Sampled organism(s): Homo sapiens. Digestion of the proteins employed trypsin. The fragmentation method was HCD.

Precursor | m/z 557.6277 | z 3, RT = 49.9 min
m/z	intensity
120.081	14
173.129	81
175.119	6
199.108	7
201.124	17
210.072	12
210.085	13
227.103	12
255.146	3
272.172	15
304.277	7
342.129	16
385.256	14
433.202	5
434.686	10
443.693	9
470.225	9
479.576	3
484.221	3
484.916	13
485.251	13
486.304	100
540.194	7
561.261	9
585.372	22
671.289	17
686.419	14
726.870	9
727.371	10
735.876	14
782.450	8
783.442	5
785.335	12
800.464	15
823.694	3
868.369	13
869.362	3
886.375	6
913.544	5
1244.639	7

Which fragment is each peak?
175.119: y1
272.172: y2
385.256: y3
486.304: y4
585.372: y5
686.419: y6
800.464: y7
913.544: y8
1244.639: y11
735.876: y13^2
201.124: b2
255.146: y2-NH3
782.450: y7-H2O
783.442: y7-NH3
726.870: y13-H2O^2
173.129: a2
199.108: internal-PE-CO
227.103: internal-PE
342.129: internal-PED
671.289: internal-PEDSEL
727.371: y13-H2O^2 13C

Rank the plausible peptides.
SIPEDSELNTVTLPR
Assignment confidence: secure, 99%

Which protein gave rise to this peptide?
Sentrin-specific protease 6 (SENP6, Q9GZR1), residues 387 to 401.